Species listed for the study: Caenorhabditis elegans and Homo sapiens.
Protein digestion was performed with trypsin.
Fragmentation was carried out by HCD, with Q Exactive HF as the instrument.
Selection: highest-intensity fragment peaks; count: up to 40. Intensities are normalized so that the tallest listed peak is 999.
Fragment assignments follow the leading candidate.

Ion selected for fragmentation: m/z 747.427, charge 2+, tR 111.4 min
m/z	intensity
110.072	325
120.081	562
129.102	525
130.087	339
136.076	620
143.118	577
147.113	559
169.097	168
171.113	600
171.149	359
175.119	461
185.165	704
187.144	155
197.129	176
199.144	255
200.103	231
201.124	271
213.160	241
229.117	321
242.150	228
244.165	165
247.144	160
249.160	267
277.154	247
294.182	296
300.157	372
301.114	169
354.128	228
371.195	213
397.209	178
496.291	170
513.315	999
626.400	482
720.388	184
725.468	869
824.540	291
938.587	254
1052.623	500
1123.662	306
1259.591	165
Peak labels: y(4) = 513.315; y(6) = 725.468; int(VL-CO) = 185.165; b(2) = 171.113; a(2) = 143.118; y(9) = 1052.623; y(5) = 626.400; y(1) = 175.119; b(3) = 300.157; int(VV-CO) = 171.149; int(VE) = 229.117; y(10) = 1123.662; y(7) = 824.540; int(VE-CO) = 201.124; int(VV) = 199.144; y(8) = 938.587; int(VL) = 213.160; int(QL) = 242.150; b(4) = 371.195; y(4)-NH3 = 496.291
Shortlist:
* AVEAANNVVLPQLR (high, 99%)
Modified residues: none
Monoisotopic mass: 1492.8362 Da
Intensity explained: 60%
Bonds covered: 10 of 13
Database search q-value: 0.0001
Protein match: Abi_C domain-containing protein (rsbp-1, Q9U379)
Protein's organism: Caenorhabditis elegans
Observed mass: 1492.839 Da
Stretches of unproven order: A1-V2, P11-L13